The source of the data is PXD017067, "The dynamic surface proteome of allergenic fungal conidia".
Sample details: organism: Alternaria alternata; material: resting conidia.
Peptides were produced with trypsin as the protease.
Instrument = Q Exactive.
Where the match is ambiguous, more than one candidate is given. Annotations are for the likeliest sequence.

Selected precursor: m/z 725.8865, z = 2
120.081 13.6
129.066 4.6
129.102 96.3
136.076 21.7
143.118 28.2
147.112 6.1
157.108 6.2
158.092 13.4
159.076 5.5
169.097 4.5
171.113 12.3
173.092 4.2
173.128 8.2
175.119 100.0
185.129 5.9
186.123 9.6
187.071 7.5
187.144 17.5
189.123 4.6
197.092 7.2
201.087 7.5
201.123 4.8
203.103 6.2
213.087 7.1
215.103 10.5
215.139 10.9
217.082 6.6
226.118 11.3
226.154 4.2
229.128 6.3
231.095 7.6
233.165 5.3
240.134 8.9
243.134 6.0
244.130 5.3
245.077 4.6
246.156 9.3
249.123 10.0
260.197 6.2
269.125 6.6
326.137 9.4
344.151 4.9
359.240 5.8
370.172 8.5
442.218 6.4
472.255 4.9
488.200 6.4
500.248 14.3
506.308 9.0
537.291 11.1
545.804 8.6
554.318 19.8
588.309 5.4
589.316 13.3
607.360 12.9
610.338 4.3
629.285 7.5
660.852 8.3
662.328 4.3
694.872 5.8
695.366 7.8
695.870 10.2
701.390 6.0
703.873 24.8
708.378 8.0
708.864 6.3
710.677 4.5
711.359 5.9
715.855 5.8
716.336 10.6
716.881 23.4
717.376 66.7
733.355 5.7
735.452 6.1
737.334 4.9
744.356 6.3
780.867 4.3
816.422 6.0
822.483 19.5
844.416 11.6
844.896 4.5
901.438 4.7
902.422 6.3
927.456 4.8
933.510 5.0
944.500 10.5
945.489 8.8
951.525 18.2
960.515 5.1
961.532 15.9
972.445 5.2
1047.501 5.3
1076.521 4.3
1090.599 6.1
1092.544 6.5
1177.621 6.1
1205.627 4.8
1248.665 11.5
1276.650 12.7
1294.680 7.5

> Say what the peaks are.
175.119 -> y1 +R, 246.156 -> y2 +A, 359.240 -> y3 +L, 506.308 -> y4 +F, 607.360 -> y5 +T, 735.452 -> y6 +K, 822.483 -> y7 +S, 951.525 -> y8 +E, 554.318 -> y9++ +R, 215.103 -> b2 +[+42.0106]-AT, 344.151 -> b3 +E, 500.248 -> b4 +R, 629.285 -> b5 +E, 844.416 -> b7 +SK, 1092.544 -> b9 +TF, 1205.627 -> b10 +L, 1276.650 -> b11 +A, 157.108 -> y1-H2O, 158.092 -> y1-NH3, 229.128 -> y2-NH3, 933.510 -> y8-H2O, 1090.599 -> y9-NH3, 545.804 -> y9-NH3++, 660.852 -> y11-NH3++, 197.092 -> b2-H2O, 326.137 -> b3-H2O, 927.456 -> b8-H2O, 472.255 -> a4, 816.422 -> a7, 1177.621 -> a10, 1248.665 -> a11, 716.881 -> p-H2O++, 717.376 -> p-NH3++, 185.129 -> internal LA, 217.082 -> internal ES, 249.123 -> internal TF, 120.081 -> immonium F

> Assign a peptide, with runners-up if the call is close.
[+42.0106]-ATERESKTFLAR
Conf.: firm, 99%

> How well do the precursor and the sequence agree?
The computed m/z is 725.8861; the error is therefore +0.6 ppm.

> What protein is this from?
14-3-3 protein (AA0117_g6029, A0A4Q4NHP6, Alternaria alternata), residues 2 to 13 (shared; other genes: 2).

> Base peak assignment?
m/z 175.119: y1, the last residue (R), charge 1+.